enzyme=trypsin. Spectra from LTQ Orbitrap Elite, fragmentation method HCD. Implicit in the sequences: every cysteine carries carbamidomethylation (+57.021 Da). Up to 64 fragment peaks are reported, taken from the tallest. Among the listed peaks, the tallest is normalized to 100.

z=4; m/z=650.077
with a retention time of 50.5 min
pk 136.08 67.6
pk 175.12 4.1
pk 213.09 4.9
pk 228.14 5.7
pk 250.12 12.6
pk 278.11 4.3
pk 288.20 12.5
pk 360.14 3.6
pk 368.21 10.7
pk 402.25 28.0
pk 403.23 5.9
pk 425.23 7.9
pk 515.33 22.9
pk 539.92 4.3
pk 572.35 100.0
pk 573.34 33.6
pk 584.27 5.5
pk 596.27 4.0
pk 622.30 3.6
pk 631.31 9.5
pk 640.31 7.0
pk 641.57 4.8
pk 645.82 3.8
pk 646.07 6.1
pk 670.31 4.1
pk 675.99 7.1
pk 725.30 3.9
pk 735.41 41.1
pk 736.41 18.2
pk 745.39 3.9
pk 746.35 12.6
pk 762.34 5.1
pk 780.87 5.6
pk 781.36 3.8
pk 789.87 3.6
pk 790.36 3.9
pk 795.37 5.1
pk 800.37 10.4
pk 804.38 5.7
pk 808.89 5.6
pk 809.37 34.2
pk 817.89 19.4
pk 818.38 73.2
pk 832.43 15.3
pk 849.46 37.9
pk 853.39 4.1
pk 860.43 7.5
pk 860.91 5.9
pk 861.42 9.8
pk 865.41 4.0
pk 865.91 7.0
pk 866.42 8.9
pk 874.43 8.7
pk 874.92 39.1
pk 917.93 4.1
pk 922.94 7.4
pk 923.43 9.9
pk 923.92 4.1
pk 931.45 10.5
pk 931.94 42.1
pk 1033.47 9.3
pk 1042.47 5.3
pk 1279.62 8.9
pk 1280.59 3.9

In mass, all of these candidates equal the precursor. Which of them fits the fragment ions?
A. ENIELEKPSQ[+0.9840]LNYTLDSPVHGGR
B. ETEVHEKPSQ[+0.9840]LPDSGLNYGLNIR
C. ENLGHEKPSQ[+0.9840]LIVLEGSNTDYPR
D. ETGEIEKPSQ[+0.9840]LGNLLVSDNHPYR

Option B. A count of matched b and y ions gives 1 for A, 21 for B, 1 for C and 1 for D.

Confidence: 95%
Interpreted peaks: 175.12 y1, 288.20 y2, 402.25 y3, 515.33 y4, 572.35 y5, 735.41 y6, 368.21 y6 2+, 849.46 y7, 425.23 y7 2+, 360.14 b3, 596.27 b5, 725.30 b6, 853.39 b7, 1279.62 b11, 640.31 b11 2+, 746.35 b13 2+, 789.87 b14 2+, 818.38 b15 2+, 874.92 b16 2+, 931.94 b17 2+, 675.99 b18 3+, 832.43 y7-NH3, 213.09 b2-H2O, 631.31 b11-H2O 2+, 781.36 b14-NH3 2+, 809.37 b15-H2O 2+, 865.91 b16-H2O 2+, 866.42 b16-NH3 2+, 922.94 b17-H2O 2+, 923.43 b17-NH3 2+, 1033.47 b19-NH3 2+, 645.82 parent-NH3 4+, 228.14 int LN, 250.12 int NY-CO, 278.11 int NY, 584.27 int PDSGLN, 136.08 Y immonium, 790.36 b14 2+ isotope